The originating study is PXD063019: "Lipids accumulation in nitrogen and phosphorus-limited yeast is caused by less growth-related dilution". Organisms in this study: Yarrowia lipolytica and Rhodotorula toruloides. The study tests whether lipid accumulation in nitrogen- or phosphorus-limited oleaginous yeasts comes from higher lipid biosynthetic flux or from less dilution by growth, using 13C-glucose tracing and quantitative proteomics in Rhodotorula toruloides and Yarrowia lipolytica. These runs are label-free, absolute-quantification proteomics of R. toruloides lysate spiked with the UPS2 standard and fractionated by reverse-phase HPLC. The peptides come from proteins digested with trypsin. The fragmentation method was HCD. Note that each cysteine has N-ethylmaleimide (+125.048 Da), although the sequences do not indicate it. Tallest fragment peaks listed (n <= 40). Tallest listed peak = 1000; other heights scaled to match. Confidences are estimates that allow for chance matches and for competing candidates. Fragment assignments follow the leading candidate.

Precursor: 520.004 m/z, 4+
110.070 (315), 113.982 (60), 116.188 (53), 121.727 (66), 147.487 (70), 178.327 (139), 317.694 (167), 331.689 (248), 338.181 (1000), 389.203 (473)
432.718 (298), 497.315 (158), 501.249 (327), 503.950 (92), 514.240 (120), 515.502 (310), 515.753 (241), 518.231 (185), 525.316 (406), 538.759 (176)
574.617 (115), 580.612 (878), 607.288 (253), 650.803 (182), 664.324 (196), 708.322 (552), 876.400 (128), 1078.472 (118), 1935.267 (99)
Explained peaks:
338.181 y2 +YR
501.249 y8++
607.288 y10++ +PD
650.803 y11++ +S
708.322 y12++ +D
518.231 y13+++ +H
525.316 b5
331.689 b6++ +H
389.203 b7++ +D
432.718 b8++ +S
538.759 b10++ +PD
580.612 b16+++
497.315 a5
515.502 p-H2O++++
515.753 p-NH3++++
110.070 imm(H)
Candidates, best first:
- RPLSAHDSPDAHRSPDYR 0.90
Mods: none | Elemental formula: C87H133N31O29 | Theoretical neutral mass: 2075.9885 Da | Share of listed intensity explained: 81% | Bonds covered: 6 of 17 | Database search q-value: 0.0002 | Measured neutral mass: 2075.987 Da | Order taken from the database: R1-A5, P9-D10, A11-D16, Y17-R18